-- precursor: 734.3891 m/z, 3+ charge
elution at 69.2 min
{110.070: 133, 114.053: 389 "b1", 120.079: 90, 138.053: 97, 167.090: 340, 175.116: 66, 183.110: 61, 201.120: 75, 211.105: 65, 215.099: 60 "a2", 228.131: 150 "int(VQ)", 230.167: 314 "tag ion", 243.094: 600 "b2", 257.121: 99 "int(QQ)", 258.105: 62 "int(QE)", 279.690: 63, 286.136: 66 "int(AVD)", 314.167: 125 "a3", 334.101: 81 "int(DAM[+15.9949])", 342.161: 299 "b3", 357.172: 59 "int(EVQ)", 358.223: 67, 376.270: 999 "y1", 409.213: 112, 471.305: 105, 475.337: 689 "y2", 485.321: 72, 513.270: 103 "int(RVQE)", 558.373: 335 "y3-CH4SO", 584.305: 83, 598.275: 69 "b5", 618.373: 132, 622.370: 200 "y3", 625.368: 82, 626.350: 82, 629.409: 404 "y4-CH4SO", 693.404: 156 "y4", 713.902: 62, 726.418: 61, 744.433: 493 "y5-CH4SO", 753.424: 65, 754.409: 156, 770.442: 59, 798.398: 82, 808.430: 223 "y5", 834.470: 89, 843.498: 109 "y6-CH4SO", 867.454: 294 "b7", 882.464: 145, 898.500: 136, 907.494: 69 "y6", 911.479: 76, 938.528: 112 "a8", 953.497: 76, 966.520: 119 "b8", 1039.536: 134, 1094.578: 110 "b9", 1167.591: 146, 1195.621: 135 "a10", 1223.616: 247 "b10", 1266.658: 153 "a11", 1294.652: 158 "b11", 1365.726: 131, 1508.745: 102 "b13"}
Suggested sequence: [+42.0106]-AEVQQLRVQEAVDAM[+15.9949]VK[+229.1629]
Probability: 0.99
Modified residues: acetylation on the N-terminus, oxidation on M15 and a TMT 6/10/11-plex tag on K17; Monoisotopic mass: 2200.1725 Da; Mass error: -12.2 ppm; Matched intensity: 71%; Protein's organism: Mus musculus; Order taken from the database: L6-R7

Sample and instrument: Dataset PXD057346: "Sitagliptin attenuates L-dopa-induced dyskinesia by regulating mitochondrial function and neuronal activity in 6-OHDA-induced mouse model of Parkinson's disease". Sample origin: Mus musculus. Conditions of this sample: run type: fraction series; material: striatum; mixed conditions: vehicle + L-dopa and sitagliptin + L-dopa; fraction: fraction 05. Enzymatic digestion was performed using trypsin. Instrument and fragmentation method: Orbitrap Exploris 240, HCD.